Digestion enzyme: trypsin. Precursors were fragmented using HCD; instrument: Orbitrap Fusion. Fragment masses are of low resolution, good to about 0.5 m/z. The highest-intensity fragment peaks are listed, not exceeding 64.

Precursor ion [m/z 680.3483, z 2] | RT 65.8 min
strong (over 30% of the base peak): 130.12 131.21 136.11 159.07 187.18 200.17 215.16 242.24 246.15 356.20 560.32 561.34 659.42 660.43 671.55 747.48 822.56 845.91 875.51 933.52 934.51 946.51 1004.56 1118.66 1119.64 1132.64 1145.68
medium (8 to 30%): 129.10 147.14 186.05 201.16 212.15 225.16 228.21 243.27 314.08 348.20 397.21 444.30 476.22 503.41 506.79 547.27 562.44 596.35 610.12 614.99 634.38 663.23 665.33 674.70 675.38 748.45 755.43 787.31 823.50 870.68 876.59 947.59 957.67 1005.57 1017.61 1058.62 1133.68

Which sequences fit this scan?
LQNAWSLAEAEK [confident, 99%]

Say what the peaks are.
129.10 [y1-H2O]; 147.14 [y1]; 159.07 [immonium W]; 225.16 [b2-NH3]; 242.24 [b2]; 356.20 [b3]; 476.22 [y4]; 547.27 [y5]; 596.35 [b5-NH3]; 614.99 [y11-H2O^2+]; 660.43 [y6]; 671.55 [precursor-H2O^2+]; 747.48 [y7]; 748.45 [y7 M+1]; 933.52 [y8]; 934.51 [y8 M+1]; 1004.56 [y9]; 1005.57 [y9 M+1]; 1118.66 [y10]; 1119.64 [y10 M+1]

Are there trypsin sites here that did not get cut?
Zero.